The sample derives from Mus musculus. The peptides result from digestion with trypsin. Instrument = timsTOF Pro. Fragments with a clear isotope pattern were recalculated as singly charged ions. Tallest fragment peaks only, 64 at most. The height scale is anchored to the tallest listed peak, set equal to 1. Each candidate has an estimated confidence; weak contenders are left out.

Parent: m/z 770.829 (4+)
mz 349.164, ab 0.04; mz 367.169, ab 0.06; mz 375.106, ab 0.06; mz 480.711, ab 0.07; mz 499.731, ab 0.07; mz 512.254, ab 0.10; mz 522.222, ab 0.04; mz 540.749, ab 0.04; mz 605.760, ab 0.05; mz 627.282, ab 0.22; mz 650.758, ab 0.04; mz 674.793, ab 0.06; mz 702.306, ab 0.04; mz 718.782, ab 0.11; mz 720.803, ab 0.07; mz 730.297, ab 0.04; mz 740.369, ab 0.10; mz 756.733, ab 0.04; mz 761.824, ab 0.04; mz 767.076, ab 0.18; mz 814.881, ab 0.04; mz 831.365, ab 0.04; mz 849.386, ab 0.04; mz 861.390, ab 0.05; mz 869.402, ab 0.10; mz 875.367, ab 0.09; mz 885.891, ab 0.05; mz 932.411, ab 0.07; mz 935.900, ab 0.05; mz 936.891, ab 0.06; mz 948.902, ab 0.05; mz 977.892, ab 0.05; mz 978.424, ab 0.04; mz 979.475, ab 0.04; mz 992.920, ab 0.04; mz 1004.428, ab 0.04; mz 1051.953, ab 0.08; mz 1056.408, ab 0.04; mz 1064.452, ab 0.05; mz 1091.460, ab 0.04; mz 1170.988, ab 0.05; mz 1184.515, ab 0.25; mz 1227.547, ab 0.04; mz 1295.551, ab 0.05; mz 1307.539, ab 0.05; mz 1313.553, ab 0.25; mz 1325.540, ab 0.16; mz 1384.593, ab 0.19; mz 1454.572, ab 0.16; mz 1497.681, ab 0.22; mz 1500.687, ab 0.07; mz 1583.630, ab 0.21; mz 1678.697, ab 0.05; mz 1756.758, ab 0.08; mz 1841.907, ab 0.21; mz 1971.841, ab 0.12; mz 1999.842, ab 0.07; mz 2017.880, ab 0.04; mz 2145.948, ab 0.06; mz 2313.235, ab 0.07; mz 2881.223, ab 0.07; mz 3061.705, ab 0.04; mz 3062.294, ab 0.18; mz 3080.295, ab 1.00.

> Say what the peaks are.
349.164 = GHGP internal, 480.711 = b10-H2O++, 499.731 = y8++, 512.254 = y4, 605.760 = b12++, 627.282 = y5, 718.782 = b14-H2O++, 740.369 = y6, 831.365 = b9-H2O, 849.386 = b9, 869.402 = y7, 875.367 = b17-H2O++, 935.900 = y16++, 948.902 = b18++, 978.424 = b10, 1051.953 = y18++, 1091.460 = b11-H2O, 1170.988 = b22++, 1184.515 = y10, 1295.551 = y11-H2O, 1307.539 = b13-H2O, 1313.553 = y11, 1325.540 = b13, 1384.593 = y12, 1454.572 = b14, 1497.681 = y13, 1583.630 = b15, 1678.697 = b16-H2O, 1971.841 = y17, 3080.295 = prec

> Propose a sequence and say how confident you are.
{"EAGHGPGKDEMTDEELAEGEEEIDHAER": "99%"}

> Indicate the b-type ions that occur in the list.
b9, b10, b12, b13, b14, b15, b18 and b22.

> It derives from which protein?
Calcium-transporting ATPase (Atp2b3, Q0VF55), residues 1068 to 1095.

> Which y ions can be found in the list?
y4, y5, y6, y7, y8, y10, y11, y12, y13, y16, y17 and y18.